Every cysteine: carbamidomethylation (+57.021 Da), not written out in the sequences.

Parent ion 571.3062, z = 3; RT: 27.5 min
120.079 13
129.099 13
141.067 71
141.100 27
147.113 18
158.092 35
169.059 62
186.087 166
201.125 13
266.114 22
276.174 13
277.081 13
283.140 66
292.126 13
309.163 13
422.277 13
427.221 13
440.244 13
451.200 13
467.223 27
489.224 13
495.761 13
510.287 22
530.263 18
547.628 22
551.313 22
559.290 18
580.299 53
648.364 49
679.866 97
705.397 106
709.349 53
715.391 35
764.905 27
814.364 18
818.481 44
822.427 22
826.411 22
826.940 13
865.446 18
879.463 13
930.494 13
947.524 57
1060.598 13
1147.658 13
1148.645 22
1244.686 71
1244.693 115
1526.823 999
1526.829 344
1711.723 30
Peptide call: ANPANPSIELGPEFKK (confidence 0.99)
Mods: none
Formula: C77H122N20O24
Precursor mass error: +1.6 ppm
Matched peaks: y1 = 147.113 | y3 = 422.277 | y4 = 551.313 | y5 = 648.364 | y6 = 705.397 | y7 = 818.481 | y8 = 947.524 | y9 = 1060.598 | y10 = 1147.658 | y11 = 1244.686 | y12^2 = 679.866 | y13^2 = 715.391 | y14 = 1526.823 | y15^3 = 547.628 | b2 = 186.087 | b3 = 283.140 | y8-NH3 = 930.494 | b2-NH3 = 169.059 | b3-NH3 = 266.114 | b5-NH3 = 451.200 | a2 = 158.092 | SI internal = 201.125 | PSIE internal = 427.221 | PANPS internal = 467.223 | imm(F) = 120.079

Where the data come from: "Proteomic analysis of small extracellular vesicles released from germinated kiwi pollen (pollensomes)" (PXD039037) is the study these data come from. The sample originates from Actinidia chinensis. The sample: material: extracellular vesicles from pollen; treatment: germinated pollen; medium: germination medium (10% sucrose, boric acid, calcium nitrate). Enzyme used for proteolysis: trypsin. Run on TripleTOF 6600.